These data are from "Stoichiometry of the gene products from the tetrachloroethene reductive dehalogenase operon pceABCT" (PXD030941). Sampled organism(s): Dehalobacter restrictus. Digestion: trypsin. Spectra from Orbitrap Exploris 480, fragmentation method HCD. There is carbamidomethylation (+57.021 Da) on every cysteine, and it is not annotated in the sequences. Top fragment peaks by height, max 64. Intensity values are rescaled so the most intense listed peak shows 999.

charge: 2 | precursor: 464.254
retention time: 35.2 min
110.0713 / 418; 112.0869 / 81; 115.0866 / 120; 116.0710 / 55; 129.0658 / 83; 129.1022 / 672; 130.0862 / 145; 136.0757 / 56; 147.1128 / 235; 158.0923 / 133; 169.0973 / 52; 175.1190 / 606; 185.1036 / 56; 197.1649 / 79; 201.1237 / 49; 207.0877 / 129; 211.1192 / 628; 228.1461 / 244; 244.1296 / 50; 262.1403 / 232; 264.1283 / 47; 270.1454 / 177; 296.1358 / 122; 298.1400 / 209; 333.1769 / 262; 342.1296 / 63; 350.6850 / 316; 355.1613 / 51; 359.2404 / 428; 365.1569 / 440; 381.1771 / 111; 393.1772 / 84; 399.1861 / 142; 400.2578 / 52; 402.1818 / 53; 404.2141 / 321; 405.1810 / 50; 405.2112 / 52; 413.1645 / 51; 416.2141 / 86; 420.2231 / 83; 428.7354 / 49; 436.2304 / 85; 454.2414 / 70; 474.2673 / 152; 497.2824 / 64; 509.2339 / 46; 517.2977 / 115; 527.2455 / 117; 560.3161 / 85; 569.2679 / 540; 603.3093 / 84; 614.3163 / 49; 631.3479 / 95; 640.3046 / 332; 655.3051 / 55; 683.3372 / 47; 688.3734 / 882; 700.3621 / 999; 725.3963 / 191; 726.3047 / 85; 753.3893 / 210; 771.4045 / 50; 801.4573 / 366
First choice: ARPEDALR
Match confidence: 0.99
Chemical formula: C38H66N14O13
Backbone bonds with an ion: 7 of 7
Protein: 3-methyl-2-oxobutanoate hydroxymethyltransferase (panB, A0A857DKQ3)
Protein positions: 90-97
Observed mass: 926.493 Da
Specificity: one end was not made by the enzyme
Residues whose order the peaks leave open: none
Annotation:
110.0713 / 418 none; 112.0869 / 81 imm(R-NH3); 115.0866 / 120 none; 116.0710 / 55 none; 129.0658 / 83 none; 129.1022 / 672 none; 130.0862 / 145 none; 136.0757 / 56 none; 147.1128 / 235 none; 158.0923 / 133 y1-NH3; 169.0973 / 52 none; 175.1190 / 606 y1; 185.1036 / 56 none; 197.1649 / 79 none; 201.1237 / 49 none; 207.0877 / 129 none; 211.1192 / 628 b2-NH3; 228.1461 / 244 b2; 244.1296 / 50 none; 262.1403 / 232 none; 264.1283 / 47 none; 270.1454 / 177 none; 296.1358 / 122 none; 298.1400 / 209 none; 333.1769 / 262 none; 342.1296 / 63 PED internal; 350.6850 / 316 y6^2; 355.1613 / 51 none; 359.2404 / 428 y3; 365.1569 / 440 none; 381.1771 / 111 none; 393.1772 / 84 none; 399.1861 / 142 none; 400.2578 / 52 none; 402.1818 / 53 none; 404.2141 / 321 none; 405.1810 / 50 none; 405.2112 / 52 none; 413.1645 / 51 PEDA internal; 416.2141 / 86 none; 420.2231 / 83 y7-NH3^2; 428.7354 / 49 y7^2; 436.2304 / 85 b4-H2O; 454.2414 / 70 b4; 474.2673 / 152 y4; 497.2824 / 64 none; 509.2339 / 46 none; 517.2977 / 115 none; 527.2455 / 117 none; 560.3161 / 85 none; 569.2679 / 540 b5; 603.3093 / 84 y5; 614.3163 / 49 none; 631.3479 / 95 none; 640.3046 / 332 b6; 655.3051 / 55 none; 683.3372 / 47 y6-NH3; 688.3734 / 882 none; 700.3621 / 999 y6; 725.3963 / 191 a7; 726.3047 / 85 none; 753.3893 / 210 b7; 771.4045 / 50 none; 801.4573 / 366 none